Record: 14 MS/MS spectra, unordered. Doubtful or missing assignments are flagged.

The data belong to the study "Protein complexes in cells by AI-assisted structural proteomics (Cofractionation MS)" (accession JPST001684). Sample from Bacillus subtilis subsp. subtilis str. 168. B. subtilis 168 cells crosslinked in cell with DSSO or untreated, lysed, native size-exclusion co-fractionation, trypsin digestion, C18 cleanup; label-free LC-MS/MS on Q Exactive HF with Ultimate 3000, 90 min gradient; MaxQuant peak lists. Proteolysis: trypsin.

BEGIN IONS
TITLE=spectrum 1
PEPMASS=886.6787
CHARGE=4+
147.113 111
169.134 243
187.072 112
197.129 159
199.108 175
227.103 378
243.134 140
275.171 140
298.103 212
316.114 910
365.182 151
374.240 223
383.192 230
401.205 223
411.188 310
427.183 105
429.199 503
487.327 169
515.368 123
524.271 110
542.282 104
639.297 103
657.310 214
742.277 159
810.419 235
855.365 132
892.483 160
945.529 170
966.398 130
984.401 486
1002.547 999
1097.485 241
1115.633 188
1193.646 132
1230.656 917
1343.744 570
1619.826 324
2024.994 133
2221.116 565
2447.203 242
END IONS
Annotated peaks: 147.11 (y1) | 515.37 (y4) | 892.48 (y7) | 1193.65 (y10) | 1619.83 (y14) | 810.42 (y14 2+) | 2024.99 (y18) | 2221.12 (y20) | 2447.20 (y22) | 742.28 (b6) | 855.37 (b7) | 984.40 (b8) | 1097.49 (b9) | 966.40 (b8-H2O) | 427.18 (int(PDVD))
First choice: EHTAC[+71.0371]EIELPEPVSNGFPDVDTSIDFDVLRK, fairly high, 90%

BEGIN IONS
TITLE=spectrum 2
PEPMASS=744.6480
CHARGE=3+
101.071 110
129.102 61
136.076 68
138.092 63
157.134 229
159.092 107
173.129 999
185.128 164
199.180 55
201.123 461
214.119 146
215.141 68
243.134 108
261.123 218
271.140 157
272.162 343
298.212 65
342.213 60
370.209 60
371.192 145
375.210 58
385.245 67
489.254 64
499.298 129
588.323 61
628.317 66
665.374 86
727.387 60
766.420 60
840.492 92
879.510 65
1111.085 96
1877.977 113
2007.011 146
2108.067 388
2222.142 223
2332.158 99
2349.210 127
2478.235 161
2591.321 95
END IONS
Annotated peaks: -
First choice: none found

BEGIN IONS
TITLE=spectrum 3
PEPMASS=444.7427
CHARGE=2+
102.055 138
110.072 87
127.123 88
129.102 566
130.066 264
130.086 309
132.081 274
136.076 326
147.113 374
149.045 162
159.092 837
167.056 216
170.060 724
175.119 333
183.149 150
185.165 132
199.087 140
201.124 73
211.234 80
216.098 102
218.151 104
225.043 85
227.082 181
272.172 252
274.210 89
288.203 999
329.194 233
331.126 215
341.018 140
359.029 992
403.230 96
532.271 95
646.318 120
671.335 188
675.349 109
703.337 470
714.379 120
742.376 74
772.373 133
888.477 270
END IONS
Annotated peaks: 147.11 (y1) | 218.15 (y2) | 671.34 (b6) | 742.38 (b7) | 129.10 (y1-H2O) | 130.09 (y1-NH3) | 201.12 (y2-NH3) | 714.38 (a7) | 888.48 (precursor) | 102.06 (Imm-E)
First choice: KIEEGNAK, very low, 30%

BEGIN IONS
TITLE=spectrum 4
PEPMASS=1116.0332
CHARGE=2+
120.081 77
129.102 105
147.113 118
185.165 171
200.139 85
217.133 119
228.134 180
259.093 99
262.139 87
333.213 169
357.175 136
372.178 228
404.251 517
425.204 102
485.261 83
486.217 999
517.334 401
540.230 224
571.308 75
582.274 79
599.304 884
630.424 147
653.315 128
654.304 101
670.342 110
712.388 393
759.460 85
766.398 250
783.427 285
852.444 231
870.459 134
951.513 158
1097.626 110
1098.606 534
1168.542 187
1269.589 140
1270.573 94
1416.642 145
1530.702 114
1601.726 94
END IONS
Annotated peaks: -
First choice: unassigned

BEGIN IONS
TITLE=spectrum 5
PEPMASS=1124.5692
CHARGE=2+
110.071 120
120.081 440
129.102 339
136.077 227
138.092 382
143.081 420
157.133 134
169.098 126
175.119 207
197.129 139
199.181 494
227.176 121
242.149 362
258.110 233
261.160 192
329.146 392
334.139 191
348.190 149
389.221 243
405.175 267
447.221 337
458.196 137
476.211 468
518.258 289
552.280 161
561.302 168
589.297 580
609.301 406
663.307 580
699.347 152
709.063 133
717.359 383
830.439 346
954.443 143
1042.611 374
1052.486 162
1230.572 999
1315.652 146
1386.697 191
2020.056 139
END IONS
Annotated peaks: -
First choice: none found

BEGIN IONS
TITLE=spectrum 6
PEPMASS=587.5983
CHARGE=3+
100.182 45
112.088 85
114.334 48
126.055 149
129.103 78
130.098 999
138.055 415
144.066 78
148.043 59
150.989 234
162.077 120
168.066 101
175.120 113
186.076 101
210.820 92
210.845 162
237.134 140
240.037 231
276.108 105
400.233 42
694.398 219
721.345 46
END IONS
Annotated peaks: -
First choice: not identified

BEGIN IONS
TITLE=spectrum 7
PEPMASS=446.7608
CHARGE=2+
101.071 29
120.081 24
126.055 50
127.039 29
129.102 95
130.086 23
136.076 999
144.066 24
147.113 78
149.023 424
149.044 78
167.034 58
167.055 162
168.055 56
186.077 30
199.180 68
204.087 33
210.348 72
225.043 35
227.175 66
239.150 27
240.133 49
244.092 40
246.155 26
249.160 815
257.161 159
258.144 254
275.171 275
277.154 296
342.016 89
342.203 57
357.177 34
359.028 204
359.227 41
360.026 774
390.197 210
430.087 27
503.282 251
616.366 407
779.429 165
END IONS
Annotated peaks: 147.11 (y1) | 275.17 (y2) | 390.20 (y3) | 503.28 (y4) | 616.37 (y5) | 779.43 (y6) | 277.15 (b2) | 129.10 (y1-H2O) | 130.09 (y1-NH3) | 257.16 (y2-H2O) | 258.14 (y2-NH3) | 249.16 (a2) | 199.18 (int(IL-CO)) | 227.18 (int(IL)) | 244.09 (int(DQ)) | 342.20 (int(ILD)) | 357.18 (int(LDQ)) | 101.07 (Imm-Q) | 136.08 (Imm-Y)
First choice: LYILDQK, high, 98%
Precursor mass error: +0.5 ppm

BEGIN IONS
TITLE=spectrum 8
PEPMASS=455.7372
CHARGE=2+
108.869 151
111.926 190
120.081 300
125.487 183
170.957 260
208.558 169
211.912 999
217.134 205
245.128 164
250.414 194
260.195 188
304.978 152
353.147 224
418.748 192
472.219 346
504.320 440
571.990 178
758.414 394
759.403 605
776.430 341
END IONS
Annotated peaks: -
First choice: unassigned

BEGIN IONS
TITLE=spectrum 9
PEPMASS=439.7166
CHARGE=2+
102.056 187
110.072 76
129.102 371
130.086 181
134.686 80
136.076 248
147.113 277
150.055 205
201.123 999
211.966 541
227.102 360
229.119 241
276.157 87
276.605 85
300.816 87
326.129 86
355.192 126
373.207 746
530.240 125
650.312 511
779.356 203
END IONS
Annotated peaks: 147.11 (y1) | 276.16 (y2) | 373.21 (y3) | 650.31 (y6) | 779.36 (y7) | 229.12 (b2) | 129.10 (y1-H2O) | 130.09 (y1-NH3) | 355.19 (y3-H2O) | 201.12 (a2) | 227.10 (int(PE)) | 102.06 (Imm-E) | 136.08 (Imm-Y)
First choice: VEGGYPEK, fairly high, 95%
Precursor mass error: +0.6 ppm

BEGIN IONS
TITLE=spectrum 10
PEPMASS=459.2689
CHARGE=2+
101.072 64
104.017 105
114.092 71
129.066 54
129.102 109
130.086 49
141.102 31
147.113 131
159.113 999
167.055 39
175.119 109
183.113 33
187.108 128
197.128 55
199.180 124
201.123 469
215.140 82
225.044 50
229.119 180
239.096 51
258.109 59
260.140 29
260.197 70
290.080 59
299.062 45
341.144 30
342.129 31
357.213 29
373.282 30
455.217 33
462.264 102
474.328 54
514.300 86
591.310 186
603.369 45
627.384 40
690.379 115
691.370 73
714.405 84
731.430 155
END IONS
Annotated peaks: 147.11 (y1) | 260.20 (y2) | 373.28 (y3) | 474.33 (y4) | 603.37 (y5) | 731.43 (y6) | 187.11 (b2) | 129.10 (y1-H2O) | 130.09 (y1-NH3) | 714.41 (y6-NH3) | 357.21 (y6-H2O 2+) | 159.11 (a2) | 197.13 (int(TL-H2O)) | 215.14 (int(TL)) | 258.11 (int(QE)) | 101.07 (Imm-Q)
First choice: SVQETLLK, fairly high, 95%
Precursor mass error: +0.3 ppm

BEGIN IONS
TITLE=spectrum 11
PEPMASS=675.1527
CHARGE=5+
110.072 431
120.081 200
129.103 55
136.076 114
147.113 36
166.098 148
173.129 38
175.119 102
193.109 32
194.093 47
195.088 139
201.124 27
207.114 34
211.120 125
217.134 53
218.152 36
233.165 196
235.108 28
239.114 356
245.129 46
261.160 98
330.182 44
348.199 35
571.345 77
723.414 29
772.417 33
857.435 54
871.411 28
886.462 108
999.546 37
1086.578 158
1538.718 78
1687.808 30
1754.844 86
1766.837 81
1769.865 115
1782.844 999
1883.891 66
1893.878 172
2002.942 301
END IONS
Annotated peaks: -
First choice: no peptide assigned

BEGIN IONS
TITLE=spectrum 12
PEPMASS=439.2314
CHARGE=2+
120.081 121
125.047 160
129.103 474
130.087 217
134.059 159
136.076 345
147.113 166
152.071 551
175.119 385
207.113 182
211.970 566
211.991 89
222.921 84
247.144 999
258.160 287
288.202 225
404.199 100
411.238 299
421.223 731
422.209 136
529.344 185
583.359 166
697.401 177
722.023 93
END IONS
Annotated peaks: -
First choice: no reliable match

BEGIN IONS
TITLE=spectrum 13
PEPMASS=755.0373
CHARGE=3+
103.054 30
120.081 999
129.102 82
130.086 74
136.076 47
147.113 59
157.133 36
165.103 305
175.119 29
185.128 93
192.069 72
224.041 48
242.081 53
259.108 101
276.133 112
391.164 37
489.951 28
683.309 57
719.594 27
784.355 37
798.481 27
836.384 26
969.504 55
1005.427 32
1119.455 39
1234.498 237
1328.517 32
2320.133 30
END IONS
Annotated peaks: -
First choice: not identified

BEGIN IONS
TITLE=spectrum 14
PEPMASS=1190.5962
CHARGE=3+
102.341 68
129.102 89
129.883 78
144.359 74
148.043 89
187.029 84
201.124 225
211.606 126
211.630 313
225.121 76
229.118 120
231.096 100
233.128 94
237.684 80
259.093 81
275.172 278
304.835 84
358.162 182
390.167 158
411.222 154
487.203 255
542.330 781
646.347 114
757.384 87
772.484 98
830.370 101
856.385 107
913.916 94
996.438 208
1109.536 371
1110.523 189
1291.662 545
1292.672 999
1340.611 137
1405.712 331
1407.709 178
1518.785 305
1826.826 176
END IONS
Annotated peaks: -
First choice: no confident match